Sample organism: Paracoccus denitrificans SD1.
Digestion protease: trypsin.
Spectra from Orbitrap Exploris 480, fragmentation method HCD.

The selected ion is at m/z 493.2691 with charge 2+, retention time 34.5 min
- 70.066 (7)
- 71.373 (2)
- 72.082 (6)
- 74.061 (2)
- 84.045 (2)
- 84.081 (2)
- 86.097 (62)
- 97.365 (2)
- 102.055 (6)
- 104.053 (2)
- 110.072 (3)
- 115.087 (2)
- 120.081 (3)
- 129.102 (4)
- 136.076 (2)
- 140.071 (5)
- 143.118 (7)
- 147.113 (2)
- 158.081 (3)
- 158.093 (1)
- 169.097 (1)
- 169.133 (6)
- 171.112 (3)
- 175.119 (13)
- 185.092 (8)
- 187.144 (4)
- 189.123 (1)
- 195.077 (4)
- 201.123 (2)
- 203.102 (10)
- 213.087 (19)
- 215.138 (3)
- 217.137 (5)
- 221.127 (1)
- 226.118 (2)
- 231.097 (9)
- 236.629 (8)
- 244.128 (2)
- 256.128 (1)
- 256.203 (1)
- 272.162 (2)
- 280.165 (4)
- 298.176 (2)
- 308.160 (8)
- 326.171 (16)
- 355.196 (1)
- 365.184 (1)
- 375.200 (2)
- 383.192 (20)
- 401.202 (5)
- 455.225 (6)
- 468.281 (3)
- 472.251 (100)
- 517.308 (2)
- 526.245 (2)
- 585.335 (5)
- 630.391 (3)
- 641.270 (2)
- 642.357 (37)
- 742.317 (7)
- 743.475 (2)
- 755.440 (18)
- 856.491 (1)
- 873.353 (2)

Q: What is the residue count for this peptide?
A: Residues: 9.

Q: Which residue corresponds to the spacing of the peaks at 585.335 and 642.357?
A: The spacing of 57.022 matches glycine (G), whose residue mass is 57.021.

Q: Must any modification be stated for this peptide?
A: Nope.

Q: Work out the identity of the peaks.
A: y1 = 175.119; y3 = 375.200; y4 = 472.251; y4(2+) = 236.629; y5 = 585.335; y6 = 642.357; y7 = 755.440; y8 = 856.491; b2 = 231.097; b4 = 401.202; y1-NH3 = 158.093; y4-NH3 = 455.225; b2-H2O = 213.087; b3-H2O = 326.171; b4-H2O = 383.192; a1 = 102.055; a2 = 203.102; internal-LG-CO = 143.118; internal-PA = 169.097; internal-LG = 171.112; internal-TL-CO = 187.144; internal-TL = 215.138; internal-TLG = 272.162; P immonium = 70.066; T immonium = 74.061; E-H2O immonium = 84.045; L/I immonium = 86.097

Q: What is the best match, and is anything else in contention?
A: ETLGIPAER
Confidence: high, 99%